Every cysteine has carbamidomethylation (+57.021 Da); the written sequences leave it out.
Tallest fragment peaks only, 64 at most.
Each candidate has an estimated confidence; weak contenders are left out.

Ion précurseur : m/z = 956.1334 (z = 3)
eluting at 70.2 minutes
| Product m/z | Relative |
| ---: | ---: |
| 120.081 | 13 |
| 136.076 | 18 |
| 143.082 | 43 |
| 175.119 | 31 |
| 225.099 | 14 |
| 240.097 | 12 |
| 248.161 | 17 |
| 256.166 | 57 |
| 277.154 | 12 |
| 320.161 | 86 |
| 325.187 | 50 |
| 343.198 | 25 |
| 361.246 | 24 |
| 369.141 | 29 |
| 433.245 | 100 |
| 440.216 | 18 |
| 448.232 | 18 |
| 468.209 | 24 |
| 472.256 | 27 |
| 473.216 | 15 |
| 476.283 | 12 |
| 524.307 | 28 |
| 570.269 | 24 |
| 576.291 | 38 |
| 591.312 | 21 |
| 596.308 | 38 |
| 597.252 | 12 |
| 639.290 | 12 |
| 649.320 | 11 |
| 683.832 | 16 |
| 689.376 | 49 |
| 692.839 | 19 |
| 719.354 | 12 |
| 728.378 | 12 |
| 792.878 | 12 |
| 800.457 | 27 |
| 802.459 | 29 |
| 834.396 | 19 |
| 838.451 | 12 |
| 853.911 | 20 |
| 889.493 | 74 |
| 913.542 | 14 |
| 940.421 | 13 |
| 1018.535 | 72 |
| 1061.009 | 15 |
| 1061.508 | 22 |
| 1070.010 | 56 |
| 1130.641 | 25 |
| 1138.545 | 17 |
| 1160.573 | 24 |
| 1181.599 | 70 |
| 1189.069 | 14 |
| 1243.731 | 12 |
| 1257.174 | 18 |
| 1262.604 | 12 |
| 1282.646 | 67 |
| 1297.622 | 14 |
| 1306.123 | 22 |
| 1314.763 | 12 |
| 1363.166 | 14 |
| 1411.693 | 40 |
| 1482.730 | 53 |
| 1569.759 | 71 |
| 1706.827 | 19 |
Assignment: (carb)-VLSFTHPTSFHSAETYESLLQCLR - 0.99
Calculated monoisotopic mass: 2865.3756 Da
Precursor error: +1.0 ppm
Matched intensity: 69%
Source protein: Sister chromatid cohesion protein PDS5 homolog A (PDS5A, Q29RF7)
Position in protein: 665-688
Species: Homo sapiens
Observed mass: 2865.378 Da
Residues the ladder does not order: P7-F10, C22-L23
Fragment ions: 120.081 is immonium F, 136.076 is immonium Y, 143.082 is b1, 175.119 is y1, 225.099 is internal-HS, 256.166 is b2, 325.187 is b3-H2O, 343.198 is b3, 448.232 is y3, 472.256 is b4-H2O, 473.216 is internal-SFTH, 570.269 is internal-PTSFH, 576.291 is y4, 591.312 is b5, 649.320 is b11++, 683.832 is b12-H2O++, 689.376 is y5, 692.839 is b12++, 719.354 is b13-H2O++, 728.378 is b6, 792.878 is b14++, 802.459 is y6, 834.396 is b15-H2O++, 853.911 is y14++, 889.493 is y7, 1018.535 is y8, 1061.009 is y18-H2O++, 1061.508 is y18-NH3++, 1070.010 is y18++, 1138.545 is y19++, 1160.573 is b10, 1181.599 is y9, 1189.069 is y20++, 1262.604 is y21++, 1282.646 is y10, 1297.622 is b11, 1306.123 is y22++, 1411.693 is y11, 1482.730 is y12, 1569.759 is y13, 1706.827 is y14

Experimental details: In terms of species, the sample is from Homo sapiens. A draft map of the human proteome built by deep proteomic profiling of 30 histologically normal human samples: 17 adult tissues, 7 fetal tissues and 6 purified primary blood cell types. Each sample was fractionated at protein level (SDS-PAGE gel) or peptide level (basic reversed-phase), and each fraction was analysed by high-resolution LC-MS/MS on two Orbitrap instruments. Conditions of this sample: clinical group: histologically normal; time: adult; material: CD4+ T cells; extract: basic reversed-phase peptide fractionation; method: basic reversed-phase fractionation, LTQ Orbitrap Elite; fraction: 02. The proteins underwent trypsin digestion. These are HCD spectra.